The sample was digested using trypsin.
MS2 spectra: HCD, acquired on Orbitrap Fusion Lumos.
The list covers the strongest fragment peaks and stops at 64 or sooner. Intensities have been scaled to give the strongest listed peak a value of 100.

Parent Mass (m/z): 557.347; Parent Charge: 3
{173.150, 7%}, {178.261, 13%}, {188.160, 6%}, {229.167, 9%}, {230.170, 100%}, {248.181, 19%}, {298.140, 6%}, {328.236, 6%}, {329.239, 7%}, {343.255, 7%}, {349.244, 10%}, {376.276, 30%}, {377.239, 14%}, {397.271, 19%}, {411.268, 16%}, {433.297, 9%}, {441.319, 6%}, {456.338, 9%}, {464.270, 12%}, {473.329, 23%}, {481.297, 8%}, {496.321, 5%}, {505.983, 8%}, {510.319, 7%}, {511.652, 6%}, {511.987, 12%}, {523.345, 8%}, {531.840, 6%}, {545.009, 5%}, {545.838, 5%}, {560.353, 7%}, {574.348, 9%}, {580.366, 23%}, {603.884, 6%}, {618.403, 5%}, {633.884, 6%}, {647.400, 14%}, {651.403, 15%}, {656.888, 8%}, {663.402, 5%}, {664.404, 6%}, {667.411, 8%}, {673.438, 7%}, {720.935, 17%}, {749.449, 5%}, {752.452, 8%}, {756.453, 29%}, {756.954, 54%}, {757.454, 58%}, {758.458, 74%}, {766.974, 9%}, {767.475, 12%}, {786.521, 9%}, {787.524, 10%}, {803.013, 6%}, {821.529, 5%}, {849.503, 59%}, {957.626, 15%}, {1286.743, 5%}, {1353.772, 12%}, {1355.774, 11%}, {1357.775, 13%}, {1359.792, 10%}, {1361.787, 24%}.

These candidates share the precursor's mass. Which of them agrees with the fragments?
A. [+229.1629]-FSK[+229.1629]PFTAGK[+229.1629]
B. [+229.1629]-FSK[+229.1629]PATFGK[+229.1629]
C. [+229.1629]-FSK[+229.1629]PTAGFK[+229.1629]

Select C ([+229.1629]-FSK[+229.1629]PTAGFK[+229.1629]).

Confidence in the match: 99%
Assigned peaks: 376.276 (y1), 523.345 (y2), 580.366 (y3), 651.403 (y4), 752.452 (y5), 849.503 (y6), 603.884 (y7++), 647.400 (y8++), 377.239 (b1), 464.270 (b2), 821.529 (b3), 411.268 (b3++), 510.319 (b5++), 545.838 (b6++), 574.348 (b7++), 349.244 (a1), 230.170 (intact tag)